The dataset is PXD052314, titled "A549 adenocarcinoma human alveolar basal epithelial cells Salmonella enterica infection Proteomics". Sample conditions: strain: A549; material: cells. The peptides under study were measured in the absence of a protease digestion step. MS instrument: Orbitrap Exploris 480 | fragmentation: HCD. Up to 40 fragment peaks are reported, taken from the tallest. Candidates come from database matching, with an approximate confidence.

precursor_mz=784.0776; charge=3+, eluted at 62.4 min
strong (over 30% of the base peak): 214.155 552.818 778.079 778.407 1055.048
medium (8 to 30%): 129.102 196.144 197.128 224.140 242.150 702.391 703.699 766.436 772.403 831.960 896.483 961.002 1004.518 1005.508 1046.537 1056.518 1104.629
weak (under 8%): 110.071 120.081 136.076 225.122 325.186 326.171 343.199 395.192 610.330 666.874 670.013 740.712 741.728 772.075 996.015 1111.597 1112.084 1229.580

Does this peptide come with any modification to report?
Nope.

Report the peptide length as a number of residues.
20 residues.

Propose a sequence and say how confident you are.
1. QLTSEEMKAIDGLNRNVRYL [99%]

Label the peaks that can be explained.
y(9)	1104.629
y(9)++	552.818
y(10)++	610.330
y(11)++	666.874
y(12)++	702.391
y(13)++	766.436
y(14)++	831.960
y(15)++	896.483
y(16)++	961.002
y(17)++	1004.518
y(17)+++	670.013
y(18)++	1055.048
y(18)+++	703.699
b(2)	242.150
b(3)	343.199
y(18)-NH3++	1046.537
b(2)-H2O	224.140
b(2)-NH3	225.122
b(3)-H2O	325.186
b(3)-NH3	326.171
b(11)-NH3	1229.580
a(2)	214.155
precursor-H2O+++	778.079
precursor-NH3+++	778.407
Imm-Y	136.076